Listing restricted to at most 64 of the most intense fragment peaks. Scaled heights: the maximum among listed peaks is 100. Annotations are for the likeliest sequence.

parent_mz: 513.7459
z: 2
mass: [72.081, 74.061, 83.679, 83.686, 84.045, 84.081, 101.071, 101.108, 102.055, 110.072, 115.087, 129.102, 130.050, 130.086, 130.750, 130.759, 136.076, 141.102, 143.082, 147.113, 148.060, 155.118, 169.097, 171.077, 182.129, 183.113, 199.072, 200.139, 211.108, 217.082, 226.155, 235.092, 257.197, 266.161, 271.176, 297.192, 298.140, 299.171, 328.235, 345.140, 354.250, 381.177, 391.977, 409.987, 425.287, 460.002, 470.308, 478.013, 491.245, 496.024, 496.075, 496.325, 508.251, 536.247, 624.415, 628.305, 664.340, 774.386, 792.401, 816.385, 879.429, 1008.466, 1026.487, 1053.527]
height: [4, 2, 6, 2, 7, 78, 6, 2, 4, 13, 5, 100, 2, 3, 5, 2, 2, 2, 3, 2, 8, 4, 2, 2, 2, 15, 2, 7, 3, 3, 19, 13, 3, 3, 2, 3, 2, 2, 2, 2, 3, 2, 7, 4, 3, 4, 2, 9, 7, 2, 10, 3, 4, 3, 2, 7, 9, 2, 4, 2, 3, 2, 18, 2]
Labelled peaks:
mz,ion
72.081,V immonium
74.061,T immonium
84.045,a1+
84.081,K-NH3 immonium
101.071,Q immonium
101.108,K immonium
102.055,E immonium
110.072,H immonium
130.050,y1-H2O+
148.060,y1+
183.113,a2+
211.108,b2+
217.082,y2-H2O+
235.092,y2+
298.140,b3+
345.140,y3-H2O+
381.177,b4-H2O+
491.245,y4+
508.251,a5+
536.247,b5+
628.305,y5+
664.340,b6+
774.386,b7-H2O+
792.401,b7+
816.385,y7+
879.429,b8+
1026.487,p+
Possible identities:
#1 [Gln->pyro-Glu]-QVSTHKQSE (confidence 99%)
Mods: cyclisation to pyroglutamate on the N-terminus
Formula: C42H67N13O17
Share of listed intensity explained: 48%
Cleavages seen: 7 of 8
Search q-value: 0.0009

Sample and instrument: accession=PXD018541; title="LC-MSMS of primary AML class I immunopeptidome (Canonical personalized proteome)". Sample species: Homo sapiens. The sample: material: leukemic blasts; clinical group: acute myeloid leukemia; extract: MHC class I peptides. Which protease was used? None; the peptides were measured undigested. Instrument for these spectra: Q Exactive HF.